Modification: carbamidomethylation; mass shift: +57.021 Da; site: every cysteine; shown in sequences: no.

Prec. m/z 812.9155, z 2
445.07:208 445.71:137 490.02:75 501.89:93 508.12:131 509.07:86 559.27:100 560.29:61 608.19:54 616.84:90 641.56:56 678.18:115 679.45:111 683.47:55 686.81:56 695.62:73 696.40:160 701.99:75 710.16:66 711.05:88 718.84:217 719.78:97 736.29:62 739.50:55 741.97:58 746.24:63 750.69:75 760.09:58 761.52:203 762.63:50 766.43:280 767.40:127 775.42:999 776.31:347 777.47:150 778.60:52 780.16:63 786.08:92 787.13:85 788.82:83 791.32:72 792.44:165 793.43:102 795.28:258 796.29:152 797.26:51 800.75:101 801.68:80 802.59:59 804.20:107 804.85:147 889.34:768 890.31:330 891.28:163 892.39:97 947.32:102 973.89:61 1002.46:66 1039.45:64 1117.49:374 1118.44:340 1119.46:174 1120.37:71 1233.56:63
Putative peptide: AYGTDPQTLAEFALK
How sure: 0.90
Other possibilities: n/a
PTMs: none
Formula: C74H113N17O24
Error: +1.2 ppm
Matched intensity: 12%
Precursor neutral mass: 1623.816 Da
Residues whose order the peaks leave open: A1-T4, P6-T8, A10-K15
Fragment annotation: b5-H2O (490.02); b5 (508.12); y10^2 (559.27); y11^2 (616.84); y6 (678.18); y7 (791.32); b9 (947.32); y9-H2O (1002.46); y10 (1117.49)

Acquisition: Enzyme: trypsin. The method of fragmentation was CID. Fragments were measured at unit resolution, so match them within 0.5 m/z.